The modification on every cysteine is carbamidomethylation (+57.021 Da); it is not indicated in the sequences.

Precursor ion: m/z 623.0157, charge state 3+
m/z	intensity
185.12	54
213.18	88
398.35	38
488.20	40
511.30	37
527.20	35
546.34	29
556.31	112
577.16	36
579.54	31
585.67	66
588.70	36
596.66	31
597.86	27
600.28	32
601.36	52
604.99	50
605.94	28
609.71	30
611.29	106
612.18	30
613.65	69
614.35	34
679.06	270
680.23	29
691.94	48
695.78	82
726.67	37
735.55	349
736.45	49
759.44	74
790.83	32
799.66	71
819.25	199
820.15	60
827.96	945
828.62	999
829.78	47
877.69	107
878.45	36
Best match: IVGQLTENALAHFAGTPK 0.90
Elemental formula: C84H135N23O25; Monoisotopic mass: 1865.9999 Da; Intensity explained: 48%; Neutral mass: 1866.025 Da; Order not fixed by the main ion series: T6-K18
Explained peaks:
mz,ion
185.12,a2
213.18,b2
398.35,b4
511.30,b5
679.06,y13^2+
735.55,y14^2+
799.66,y15^2+
819.25,y16-H2O^2+ or y16-NH3^2+
827.96,y16^2+
877.69,y17^2+

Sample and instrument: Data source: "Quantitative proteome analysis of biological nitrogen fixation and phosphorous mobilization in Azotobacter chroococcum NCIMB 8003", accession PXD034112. Conditions of this sample: organism: Azotobacter chroococcum; strain: NCIMB 8003; material: cells. Proteins were proteolysed with trypsin. Instrument: Orbitrap Fusion, CID. Fragment masses are of low resolution, good to about 0.5 m/z.